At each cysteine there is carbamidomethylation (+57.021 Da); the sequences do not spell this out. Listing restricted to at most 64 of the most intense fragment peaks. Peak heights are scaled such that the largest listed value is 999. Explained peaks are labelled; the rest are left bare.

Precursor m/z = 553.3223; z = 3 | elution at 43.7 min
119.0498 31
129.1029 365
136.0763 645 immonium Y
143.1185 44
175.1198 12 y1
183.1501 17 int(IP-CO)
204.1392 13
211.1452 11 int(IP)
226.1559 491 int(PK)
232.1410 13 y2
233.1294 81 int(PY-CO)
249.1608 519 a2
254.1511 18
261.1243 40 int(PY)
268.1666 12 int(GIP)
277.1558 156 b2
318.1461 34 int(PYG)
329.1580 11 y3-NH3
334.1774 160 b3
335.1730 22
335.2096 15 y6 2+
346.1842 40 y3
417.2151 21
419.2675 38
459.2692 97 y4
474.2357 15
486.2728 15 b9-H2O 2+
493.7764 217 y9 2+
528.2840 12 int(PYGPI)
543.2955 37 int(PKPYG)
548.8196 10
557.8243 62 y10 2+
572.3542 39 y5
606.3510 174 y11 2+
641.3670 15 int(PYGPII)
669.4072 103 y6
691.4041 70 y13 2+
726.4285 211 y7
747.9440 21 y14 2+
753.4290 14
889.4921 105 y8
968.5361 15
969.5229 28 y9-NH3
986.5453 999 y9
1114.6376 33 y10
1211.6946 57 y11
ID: YLGIPKPYGPIINGR
Est. probability: 99%
Mods: none; Chemical formula: C79H124N20O19; Theoretical neutral mass: 1656.9352 Da; Intensity explained: 88%; Taxon: Homo sapiens; Observed mass: 1656.945 Da; Residues whose order the peaks leave open: none

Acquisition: The sample comes from Homo sapiens. Enzymatic digestion was performed using trypsin. Which fragmentation method? HCD.